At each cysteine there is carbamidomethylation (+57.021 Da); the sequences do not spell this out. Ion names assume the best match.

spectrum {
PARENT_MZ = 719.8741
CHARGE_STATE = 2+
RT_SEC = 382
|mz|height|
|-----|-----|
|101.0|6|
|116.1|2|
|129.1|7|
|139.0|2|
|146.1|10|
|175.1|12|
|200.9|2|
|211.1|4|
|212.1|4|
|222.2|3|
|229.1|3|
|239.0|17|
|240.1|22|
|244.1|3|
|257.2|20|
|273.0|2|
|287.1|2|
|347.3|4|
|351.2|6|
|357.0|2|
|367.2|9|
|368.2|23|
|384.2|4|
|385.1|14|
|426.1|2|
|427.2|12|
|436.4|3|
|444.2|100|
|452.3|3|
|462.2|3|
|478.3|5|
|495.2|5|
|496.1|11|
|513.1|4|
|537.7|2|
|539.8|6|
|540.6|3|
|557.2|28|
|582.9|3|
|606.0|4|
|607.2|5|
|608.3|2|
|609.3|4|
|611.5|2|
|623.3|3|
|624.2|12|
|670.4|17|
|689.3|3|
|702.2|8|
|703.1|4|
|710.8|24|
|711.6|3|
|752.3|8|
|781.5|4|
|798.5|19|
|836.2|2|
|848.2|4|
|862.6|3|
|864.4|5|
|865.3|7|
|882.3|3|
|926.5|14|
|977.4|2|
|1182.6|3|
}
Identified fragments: 175.1 is y1 +R, 444.2 is y4 +PGD, 557.2 is y5 +L, 670.4 is y6 +L, 798.5 is y7 +Q, 926.5 is y8 +Q, 1182.6 is y10 +QQ, 257.2 is b2 +QQ, 385.1 is b3 +Q, 513.1 is b4 +Q, 882.3 is b7 +QQL, 273.0 is y2-NH3, 426.1 is y4-H2O, 427.2 is y4-NH3, 781.5 is y7-NH3, 239.0 is b2-H2O, 240.1 is b2-NH3, 367.2 is b3-H2O, 368.2 is b3-NH3, 495.2 is b4-H2O, 496.1 is b4-NH3, 623.3 is b5-H2O, 624.2 is b5-NH3, 752.3 is b6-NH3, 864.4 is b7-H2O, 865.3 is b7-NH3, 977.4 is b8-H2O, 101.0 is a1, 229.1 is a2, 710.8 is parent-H2O++
Interpretation: QQQQQQLLPGDR (prob. 0.50); or QQQQQQILPGDR (prob. 0.50)
Mass alone cannot separate the I and L versions.

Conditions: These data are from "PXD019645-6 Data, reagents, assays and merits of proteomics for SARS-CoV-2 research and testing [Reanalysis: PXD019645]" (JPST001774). Protease: trypsin. These spectra were measured on Orbitrap Fusion Lumos. Fragment masses are of low resolution, good to about 0.5 m/z.